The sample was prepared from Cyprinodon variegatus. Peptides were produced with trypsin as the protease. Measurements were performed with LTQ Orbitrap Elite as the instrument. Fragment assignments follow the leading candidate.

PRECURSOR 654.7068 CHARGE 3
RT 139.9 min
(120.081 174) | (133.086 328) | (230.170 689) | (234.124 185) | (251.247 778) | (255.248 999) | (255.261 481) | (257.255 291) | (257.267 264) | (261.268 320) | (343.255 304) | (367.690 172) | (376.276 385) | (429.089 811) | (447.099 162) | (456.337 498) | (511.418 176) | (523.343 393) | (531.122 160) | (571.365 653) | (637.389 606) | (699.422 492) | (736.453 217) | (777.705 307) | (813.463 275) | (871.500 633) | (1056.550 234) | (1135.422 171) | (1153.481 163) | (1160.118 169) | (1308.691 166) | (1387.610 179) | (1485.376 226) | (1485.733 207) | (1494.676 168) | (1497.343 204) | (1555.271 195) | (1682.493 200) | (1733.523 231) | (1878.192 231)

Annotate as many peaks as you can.
376.276 -> y1 | 523.343 -> y2 | 637.389 -> y3 | 736.453 -> y4 | 343.255 -> b1 | 456.337 -> b2 | 571.365 -> b3 | 699.422 -> b4 | 813.463 -> b5 | 1056.550 -> b7 | 1308.691 -> b10-NH3 | 120.081 -> immonium F | 230.170 -> whole tag

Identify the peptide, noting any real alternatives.
(tmt)-LLDQNQDGLVNFK(tmt) [99%]

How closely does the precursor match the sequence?
We calculate m/z 654.7069, so the error is -0.1 ppm.

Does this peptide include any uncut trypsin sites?
None.

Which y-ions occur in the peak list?
y1, y2, y3 and y4.